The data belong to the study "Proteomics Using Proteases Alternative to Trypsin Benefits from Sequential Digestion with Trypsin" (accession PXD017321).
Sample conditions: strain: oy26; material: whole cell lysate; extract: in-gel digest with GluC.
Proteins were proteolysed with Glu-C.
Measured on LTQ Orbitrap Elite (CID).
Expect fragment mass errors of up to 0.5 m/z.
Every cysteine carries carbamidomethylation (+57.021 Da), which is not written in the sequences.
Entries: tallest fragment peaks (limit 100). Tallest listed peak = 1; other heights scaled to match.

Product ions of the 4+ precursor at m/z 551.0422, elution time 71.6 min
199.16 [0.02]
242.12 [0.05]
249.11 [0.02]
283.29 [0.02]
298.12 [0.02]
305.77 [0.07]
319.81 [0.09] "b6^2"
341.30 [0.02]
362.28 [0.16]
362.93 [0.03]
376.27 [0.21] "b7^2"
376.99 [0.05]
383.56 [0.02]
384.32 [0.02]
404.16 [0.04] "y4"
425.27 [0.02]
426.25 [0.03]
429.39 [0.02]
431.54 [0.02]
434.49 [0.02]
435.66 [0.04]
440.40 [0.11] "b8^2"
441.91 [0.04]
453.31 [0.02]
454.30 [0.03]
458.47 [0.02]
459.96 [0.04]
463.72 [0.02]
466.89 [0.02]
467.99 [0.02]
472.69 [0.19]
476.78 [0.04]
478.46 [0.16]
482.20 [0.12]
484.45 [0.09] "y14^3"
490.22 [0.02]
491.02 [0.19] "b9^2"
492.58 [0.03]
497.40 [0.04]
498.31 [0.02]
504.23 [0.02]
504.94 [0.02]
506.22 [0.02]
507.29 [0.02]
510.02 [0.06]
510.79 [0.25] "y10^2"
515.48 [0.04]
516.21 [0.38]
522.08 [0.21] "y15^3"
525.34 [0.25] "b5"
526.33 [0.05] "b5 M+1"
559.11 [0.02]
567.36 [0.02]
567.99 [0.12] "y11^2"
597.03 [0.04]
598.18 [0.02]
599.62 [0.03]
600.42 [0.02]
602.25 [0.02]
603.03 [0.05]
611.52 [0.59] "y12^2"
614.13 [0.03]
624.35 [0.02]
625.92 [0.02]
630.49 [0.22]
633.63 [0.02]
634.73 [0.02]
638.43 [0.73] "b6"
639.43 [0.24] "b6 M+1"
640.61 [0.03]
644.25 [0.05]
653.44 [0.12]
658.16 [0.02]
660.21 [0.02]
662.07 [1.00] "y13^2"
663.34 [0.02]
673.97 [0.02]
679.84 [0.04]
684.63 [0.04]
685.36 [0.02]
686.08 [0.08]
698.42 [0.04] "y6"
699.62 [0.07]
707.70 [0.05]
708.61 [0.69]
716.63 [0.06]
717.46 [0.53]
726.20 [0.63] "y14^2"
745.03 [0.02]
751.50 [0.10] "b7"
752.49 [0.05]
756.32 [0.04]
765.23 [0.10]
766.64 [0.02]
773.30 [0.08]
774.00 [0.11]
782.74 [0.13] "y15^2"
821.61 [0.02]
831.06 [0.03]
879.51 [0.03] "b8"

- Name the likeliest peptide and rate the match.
  1) ARSPIILQTSNGGAHFFAGKE, 99%

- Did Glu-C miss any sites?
  No.

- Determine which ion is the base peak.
  The peak at m/z 662.07 is assigned to y13^2, which represents the last 13 residues (TSNGGAHFFAGKE), charge 2+.

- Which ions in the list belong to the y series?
  y4, y6, y10, y11, y12, y13, y14 and y15.

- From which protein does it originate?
  Fructose-bisphosphate aldolase (fba1, P36580), residues 52 to 72.